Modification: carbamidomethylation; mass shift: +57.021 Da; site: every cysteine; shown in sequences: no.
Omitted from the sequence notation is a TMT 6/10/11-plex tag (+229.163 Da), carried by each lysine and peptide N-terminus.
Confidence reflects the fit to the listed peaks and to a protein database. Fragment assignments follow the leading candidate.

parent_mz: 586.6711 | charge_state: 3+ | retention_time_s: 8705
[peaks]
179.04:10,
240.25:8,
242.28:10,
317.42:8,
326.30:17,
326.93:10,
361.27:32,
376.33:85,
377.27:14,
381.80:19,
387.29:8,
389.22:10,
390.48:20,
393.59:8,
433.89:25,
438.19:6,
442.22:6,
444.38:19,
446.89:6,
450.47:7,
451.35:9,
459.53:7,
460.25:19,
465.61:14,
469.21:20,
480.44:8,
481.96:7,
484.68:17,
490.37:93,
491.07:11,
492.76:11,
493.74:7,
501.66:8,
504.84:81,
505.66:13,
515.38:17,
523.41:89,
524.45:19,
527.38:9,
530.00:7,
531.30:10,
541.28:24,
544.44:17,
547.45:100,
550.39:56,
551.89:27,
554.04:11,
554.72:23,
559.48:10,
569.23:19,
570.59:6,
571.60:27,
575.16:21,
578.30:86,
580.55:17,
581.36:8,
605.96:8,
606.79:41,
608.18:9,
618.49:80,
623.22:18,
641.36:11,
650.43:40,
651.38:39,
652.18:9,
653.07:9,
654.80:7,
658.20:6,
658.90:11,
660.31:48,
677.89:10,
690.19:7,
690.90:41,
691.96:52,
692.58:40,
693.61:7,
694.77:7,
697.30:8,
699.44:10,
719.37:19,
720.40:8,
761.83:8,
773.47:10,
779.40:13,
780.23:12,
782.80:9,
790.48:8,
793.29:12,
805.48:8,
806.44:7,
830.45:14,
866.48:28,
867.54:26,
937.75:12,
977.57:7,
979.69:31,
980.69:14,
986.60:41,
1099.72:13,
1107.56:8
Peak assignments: y3++ 326.30 | y1+ 376.33 | y1+ isotope 377.27 | y4++ 390.48 | b5++ 433.89 | b2+ 444.38 | y5++ 446.89 | b6++ 490.37 | y2+ 523.41 | y2+ isotope 524.45 | b8++ 618.49 | y8++ 658.20 | b9++ 691.96 | b4+ 719.37 | b4+ isotope 720.40 | y4+ 779.40 | b5+ 866.48 | b6+ 979.69 | b6+ isotope 980.69 | b7+ 1107.56
Hits:
1) VDFQFLQQFK (firm)
Modifications: only the fixed ones
Chemical formula: C79[13C]8H130N16[15N]2O20
Calculated monoisotopic mass: 1756.9918 Da
Share of listed intensity explained: 31%
Cleavages seen: 7 of 9
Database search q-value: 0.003
Source protein: CCR4-NOT transcription complex subunit 1 (PAPYR_2662, A0ABQ8UNT2)
Location: 2084-2093
Protein's organism: Paratrimastix pyriformis
Neutral mass: 1756.991 Da

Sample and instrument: organism=Paratrimastix pyriformis. Sample conditions: material: cells; tmt channels: differential centrifugation subcellular fractions (LOPIT). Proteolysis: trypsin. Run on Orbitrap Fusion, fragmented with CID. Fragment tolerance: 0.5 m/z.